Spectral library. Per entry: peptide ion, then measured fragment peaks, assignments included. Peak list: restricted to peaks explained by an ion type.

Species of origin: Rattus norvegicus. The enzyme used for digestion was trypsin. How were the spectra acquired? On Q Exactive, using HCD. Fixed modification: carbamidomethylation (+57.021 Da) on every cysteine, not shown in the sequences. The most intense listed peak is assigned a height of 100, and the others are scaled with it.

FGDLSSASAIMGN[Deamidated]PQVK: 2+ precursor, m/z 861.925
147.113 28 y1
173.129 12 internal-LS-CO
177.102 8 a2
185.130 9 internal-AI
201.124 14 internal-LS
205.098 10 b2
213.088 9 internal-N[Deamidated]P
226.119 20 internal-PQ
246.182 11 y2
320.124 100 b3
325.187 22 internal-PQV
357.214 8 y3-NH3
471.292 89 y4
520.243 10 b5
643.341 15 y6
774.383 27 y7
887.469 18 y8
958.499 24 y9
1045.534 40 y10
1116.580 16 y11
1203.600 31 y12
1290.649 45 y13
1403.733 11 y14
Certainty: confident

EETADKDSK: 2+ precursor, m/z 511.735
145.097 6 internal-TA-CO
147.113 42 y1
173.093 9 internal-TA
216.134 13 y2-H2O
231.098 40 a2
234.145 100 y2
241.082 25 b2-H2O
244.130 11 internal-DK
259.093 17 b2
288.118 9 internal-TAD
342.127 18 b3-H2O
349.171 11 y3
359.156 8 internal-DKD
413.164 4 b4-H2O
430.192 5 internal-ADKD
477.268 16 y4
502.731 7 precursor-H2O++
592.295 19 y5
663.336 18 y6
764.378 42 y7
771.311 28 b7-H2O
789.326 15 b7
876.366 5 b8
893.413 5 y8
Certainty: confident

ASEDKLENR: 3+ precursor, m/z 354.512
158.093 38 y1-NH3
159.077 55 b2
175.119 100 y1
289.163 37 y2
387.712 22 y6++
418.205 36 y3
531.289 42 y4
659.380 25 y5
774.398 17 y6
Certainty: confident

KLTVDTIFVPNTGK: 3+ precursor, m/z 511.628
147.113 29 y1
186.123 11 y2-H2O
204.134 57 y2
242.187 6 b2
305.182 20 y3
313.152 13 internal-PNT
419.226 8 y4
498.273 11 y5-H2O
499.259 8 y5-NH3
516.278 100 y5
557.331 7 b5
615.341 10 y6
640.363 9 b6-H2O
658.376 22 b6
753.450 8 b7-H2O
762.411 20 y7
771.459 17 b7
918.528 10 b8
Certainty: confident